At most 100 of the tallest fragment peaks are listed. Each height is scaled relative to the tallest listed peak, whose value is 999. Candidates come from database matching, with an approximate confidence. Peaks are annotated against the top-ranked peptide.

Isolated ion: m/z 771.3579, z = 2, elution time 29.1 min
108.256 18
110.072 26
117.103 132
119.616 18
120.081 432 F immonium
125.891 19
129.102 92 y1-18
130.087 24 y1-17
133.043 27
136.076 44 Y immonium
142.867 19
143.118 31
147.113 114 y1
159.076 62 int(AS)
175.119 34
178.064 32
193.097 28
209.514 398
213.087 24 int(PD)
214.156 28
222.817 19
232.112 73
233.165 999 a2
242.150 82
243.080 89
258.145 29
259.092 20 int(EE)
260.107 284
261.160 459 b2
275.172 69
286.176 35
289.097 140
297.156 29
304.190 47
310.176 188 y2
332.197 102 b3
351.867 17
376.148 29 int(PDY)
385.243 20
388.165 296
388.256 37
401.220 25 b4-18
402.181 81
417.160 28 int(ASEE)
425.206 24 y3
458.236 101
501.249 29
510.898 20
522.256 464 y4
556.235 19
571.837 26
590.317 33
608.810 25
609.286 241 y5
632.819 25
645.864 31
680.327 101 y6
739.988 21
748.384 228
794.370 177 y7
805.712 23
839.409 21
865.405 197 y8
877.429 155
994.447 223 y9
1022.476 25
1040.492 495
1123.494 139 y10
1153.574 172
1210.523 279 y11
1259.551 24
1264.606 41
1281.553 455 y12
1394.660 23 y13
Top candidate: FIASEEANASPDYK - 99%
Modifications: none
Elemental formula: C68H100N16O25
Theoretical neutral mass: 1540.7046 Da
Precursor mass error: -2.1 ppm
Share of listed intensity explained: 57%
Backbone bonds with an ion: 13 of 13
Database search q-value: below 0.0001
Source protein: Nitronate monooxygenase (PHG395, Q7WWU7)
Neutral mass: 1540.701 Da

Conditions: The sample derives from Cupriavidus necator H16. Proteolytic enzyme: trypsin. The spectra come from Q Exactive HF, and fragmentation was by HCD.